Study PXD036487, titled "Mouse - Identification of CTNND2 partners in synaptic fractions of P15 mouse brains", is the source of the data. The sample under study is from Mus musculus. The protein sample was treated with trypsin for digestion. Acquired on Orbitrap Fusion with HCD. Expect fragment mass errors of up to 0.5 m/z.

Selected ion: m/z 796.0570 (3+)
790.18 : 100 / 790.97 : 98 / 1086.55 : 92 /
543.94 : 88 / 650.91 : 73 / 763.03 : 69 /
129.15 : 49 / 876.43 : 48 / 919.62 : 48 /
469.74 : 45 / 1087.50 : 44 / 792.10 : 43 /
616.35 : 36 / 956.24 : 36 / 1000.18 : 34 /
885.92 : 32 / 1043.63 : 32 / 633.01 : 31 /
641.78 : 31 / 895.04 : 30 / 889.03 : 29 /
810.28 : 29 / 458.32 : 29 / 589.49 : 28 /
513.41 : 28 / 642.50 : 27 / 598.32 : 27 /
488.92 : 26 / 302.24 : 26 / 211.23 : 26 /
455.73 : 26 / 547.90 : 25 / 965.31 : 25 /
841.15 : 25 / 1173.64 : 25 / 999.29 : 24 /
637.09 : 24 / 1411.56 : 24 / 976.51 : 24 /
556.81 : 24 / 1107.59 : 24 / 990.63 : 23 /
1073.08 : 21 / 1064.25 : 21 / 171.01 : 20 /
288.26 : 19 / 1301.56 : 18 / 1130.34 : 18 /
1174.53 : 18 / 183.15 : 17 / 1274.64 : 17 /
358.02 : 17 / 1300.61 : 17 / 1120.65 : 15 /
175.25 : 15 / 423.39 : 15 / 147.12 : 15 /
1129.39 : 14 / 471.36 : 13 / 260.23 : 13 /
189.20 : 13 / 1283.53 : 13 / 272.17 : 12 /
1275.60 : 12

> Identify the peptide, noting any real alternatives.
KLNDSDHQSSTSPLMEGTPTIK
Conf.: 0.99

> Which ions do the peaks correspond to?
790.18 (p-H2O+++), 1086.55 (y10), 543.94 (y10++), 650.91 (b12++), 129.15 (y1-H2O), 876.43 (y8), 469.74 (b8++), 1087.50 (y10 13C), 616.35 (y6), 885.92 (b16++), 641.78 (b12-H2O++), 810.28 (b7), 458.32 (y4), 513.41 (b9++), 598.32 (y6-H2O or b11-H2O++), 547.90 (b15+++ or b10-H2O++), 965.31 (b18++), 1173.64 (y11), 556.81 (b10++), 1073.08 (y20++), 1064.25 (b20++ or y20-H2O++), 1174.53 (y11 13C), 1274.64 (y12), 1300.61 (b12), 1120.65 (b21++ or y21-H2O++), 147.12 (y1), 1129.39 (y21++), 471.36 (b4), 260.23 (y2), 1283.53 (b12-NH3), 1275.60 (y12 13C)